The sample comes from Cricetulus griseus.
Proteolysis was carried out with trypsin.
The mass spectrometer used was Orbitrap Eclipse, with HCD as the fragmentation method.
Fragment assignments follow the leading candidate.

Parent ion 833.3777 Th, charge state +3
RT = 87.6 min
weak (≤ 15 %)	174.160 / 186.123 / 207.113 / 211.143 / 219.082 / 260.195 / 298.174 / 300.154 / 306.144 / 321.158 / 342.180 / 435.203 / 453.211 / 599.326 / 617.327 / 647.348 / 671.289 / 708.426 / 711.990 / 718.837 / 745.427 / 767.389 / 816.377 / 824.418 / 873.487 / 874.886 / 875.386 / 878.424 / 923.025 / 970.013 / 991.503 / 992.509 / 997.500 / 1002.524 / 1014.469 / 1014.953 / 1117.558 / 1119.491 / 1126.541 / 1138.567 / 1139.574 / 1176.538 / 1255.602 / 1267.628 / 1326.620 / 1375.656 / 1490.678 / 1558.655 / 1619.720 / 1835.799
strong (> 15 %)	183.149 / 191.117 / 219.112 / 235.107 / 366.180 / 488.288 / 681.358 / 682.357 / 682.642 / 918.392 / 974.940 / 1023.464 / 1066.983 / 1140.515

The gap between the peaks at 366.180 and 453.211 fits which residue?
The spacing of 87.031 matches serine (S), whose residue mass is 87.032.

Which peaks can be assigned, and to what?
183.149  internal-PL-CO
191.117  a2
207.113  internal-FS-CO
211.143  internal-PL
219.112  b2
235.107  internal-FS
260.195  y2
298.174  internal-SPL
306.144  internal-AFS
366.180  b3
435.203  b4-H2O
453.211  b4
488.288  y4
599.326  y5-H2O
617.327  y5
671.289  internal-PLSEED
745.427  y6
873.487  y7
874.886  y14++
875.386  y14++ 13C
918.392  y15++
974.940  y16++
1002.524  y8
1014.469  y17-H2O++
1014.953  y17-NH3++
1023.464  y17++
1066.983  y18++
1117.558  y9
1140.515  y19++
1176.538  b20++
1375.656  y11
1490.678  y12
1619.720  y13
1835.799  y15

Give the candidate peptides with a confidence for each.
FAFSPLSEEDEEDEQKEPMLK (99%)

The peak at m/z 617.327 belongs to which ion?
Ion: y5. m/z: 617.327. Corresponds to the last 5 residues (EPMLK), charge 1+.